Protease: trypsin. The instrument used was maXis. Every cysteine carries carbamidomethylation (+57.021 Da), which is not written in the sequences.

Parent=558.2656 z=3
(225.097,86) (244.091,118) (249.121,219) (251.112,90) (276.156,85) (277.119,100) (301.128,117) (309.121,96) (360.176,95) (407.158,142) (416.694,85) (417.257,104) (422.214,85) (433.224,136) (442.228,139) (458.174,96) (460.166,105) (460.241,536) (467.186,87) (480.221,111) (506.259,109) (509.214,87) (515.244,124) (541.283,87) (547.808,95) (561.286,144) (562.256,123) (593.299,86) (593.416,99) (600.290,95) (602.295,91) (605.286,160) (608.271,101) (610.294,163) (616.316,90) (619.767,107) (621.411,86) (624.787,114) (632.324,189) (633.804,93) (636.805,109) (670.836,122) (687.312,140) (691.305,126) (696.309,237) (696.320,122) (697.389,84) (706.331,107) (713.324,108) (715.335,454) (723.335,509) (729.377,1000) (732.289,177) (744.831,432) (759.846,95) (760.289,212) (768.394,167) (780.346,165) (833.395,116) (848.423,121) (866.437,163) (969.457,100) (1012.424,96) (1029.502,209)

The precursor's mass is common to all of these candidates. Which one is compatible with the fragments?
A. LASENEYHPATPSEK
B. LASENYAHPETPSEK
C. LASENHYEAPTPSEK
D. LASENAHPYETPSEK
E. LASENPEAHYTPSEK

LASENEYHPATPSEK, option A.

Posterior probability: 99%
Annotated peaks: 276.156 is y2 +EK; 460.241 is y4 +PS; 561.286 is y5 +T; 632.324 is y6 +A; 729.377 is y7 +P; 866.437 is y8 +H; 1029.502 is y9 +Y; 636.805 is y11^2 +NE; 744.831 is y13^2 +SE; 780.346 is y14^2 +A; 515.244 is b5; 442.228 is y4-H2O; 848.423 is y8-H2O; 407.158 is int(NEY); 460.166 is int(SENE)